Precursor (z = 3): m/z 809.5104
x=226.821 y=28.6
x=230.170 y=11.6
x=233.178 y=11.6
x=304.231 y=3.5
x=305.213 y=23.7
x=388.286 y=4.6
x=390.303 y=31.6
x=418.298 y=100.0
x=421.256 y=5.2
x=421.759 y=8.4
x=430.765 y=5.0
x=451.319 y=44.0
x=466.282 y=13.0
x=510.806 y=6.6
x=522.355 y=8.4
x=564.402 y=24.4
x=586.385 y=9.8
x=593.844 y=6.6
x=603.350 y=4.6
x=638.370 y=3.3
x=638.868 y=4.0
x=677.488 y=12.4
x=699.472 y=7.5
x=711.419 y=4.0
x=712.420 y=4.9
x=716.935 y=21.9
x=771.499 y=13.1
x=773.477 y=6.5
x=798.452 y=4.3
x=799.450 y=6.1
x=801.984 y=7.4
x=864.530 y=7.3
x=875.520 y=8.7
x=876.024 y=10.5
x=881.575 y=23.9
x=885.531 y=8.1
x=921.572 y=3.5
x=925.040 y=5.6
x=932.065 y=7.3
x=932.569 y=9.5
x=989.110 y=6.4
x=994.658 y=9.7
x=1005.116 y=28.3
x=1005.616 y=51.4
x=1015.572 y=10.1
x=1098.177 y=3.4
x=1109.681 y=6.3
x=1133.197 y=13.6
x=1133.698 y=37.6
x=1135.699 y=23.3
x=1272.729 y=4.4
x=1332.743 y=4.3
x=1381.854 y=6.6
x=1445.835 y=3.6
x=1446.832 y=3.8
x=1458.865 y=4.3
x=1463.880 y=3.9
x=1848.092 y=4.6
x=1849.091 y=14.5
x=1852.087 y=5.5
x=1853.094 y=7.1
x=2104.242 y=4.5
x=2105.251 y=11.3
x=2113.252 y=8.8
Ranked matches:
* [TMTpro]-LPAIADK[TMTpro]DIGFILK[TMTpro], probability 99%
Modifications: a TMTpro tag on the N-terminus, a TMTpro tag on K7 and a TMTpro tag on K14; Molecular formula: C96[13C]21H195N19[15N]6O28; Error: -1.5 ppm; Share of listed intensity explained: 59%; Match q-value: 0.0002; Precursor neutral mass: 2425.509 Da; Residues the ladder does not order: P2-A3, A5-D6
Peak identities: 451.319 -> y1, 564.402 -> y2, 677.488 -> y3, 881.575 -> y5, 994.658 -> y6, 1109.681 -> y7, 771.499 -> y8 2+, 864.530 -> y10 2+, 1005.116 -> y13 2+, 418.298 -> b1, 586.385 -> b3, 699.472 -> b4, 885.531 -> b6, 716.935 -> b8 2+, 773.477 -> b9 2+, 801.984 -> b10 2+, 875.520 -> b11 2+, 932.065 -> b12 2+, 390.303 -> a1, 305.213 -> tag ion, 876.024 -> b11 2+ isotope, 932.569 -> b12 2+ isotope, 1005.616 -> y13 2+ isotope

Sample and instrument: The digest was prepared with trypsin. Note that the instrument was Orbitrap Fusion Lumos.